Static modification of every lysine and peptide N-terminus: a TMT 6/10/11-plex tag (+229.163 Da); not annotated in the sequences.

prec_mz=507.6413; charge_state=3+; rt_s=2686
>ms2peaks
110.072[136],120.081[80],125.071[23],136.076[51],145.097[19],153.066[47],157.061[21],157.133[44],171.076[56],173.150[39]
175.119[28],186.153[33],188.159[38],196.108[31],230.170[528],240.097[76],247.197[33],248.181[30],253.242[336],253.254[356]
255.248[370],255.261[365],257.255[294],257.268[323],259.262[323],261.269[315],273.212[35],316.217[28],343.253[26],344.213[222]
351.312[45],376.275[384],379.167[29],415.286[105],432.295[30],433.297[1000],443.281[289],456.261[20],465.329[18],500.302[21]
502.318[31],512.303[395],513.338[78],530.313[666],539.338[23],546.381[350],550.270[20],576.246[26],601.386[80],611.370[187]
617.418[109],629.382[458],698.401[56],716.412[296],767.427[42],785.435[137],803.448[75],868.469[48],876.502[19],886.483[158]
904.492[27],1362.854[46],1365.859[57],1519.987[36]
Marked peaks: y1 at 376.275, y2 at 433.297, y3 at 546.381, y4 at 617.418, b1 at 344.213, b2 at 443.281, b3 at 530.313, b4 at 629.382, b5 at 716.412, b6 at 803.448, b7 at 904.492, b3-H2O at 512.303, b4-H2O at 611.370, b5-H2O at 698.401, b6-H2O at 785.435, b7-H2O at 886.483, a1 at 316.217, a2 at 415.286, a3 at 502.318, a4 at 601.386, a7 at 876.502, whole tag at 230.170
Top candidate: NVSVSSTALGK
Estimated probability: 0.99
Precursor mass error: +3.0 ppm
Explained intensity: 58%
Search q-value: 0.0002
Protein's organism: Pisum sativum
Observed mass: 1519.902 Da
Order not fixed by the main ion series: none

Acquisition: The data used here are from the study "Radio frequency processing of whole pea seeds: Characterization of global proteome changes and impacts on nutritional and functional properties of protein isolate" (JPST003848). The sample was sourced from Lathyrus oleraceus subsp. oleraceus. Recorded for this sample: material: seed protein isolate. The proteins underwent trypsin digestion. The instrument was Q Exactive.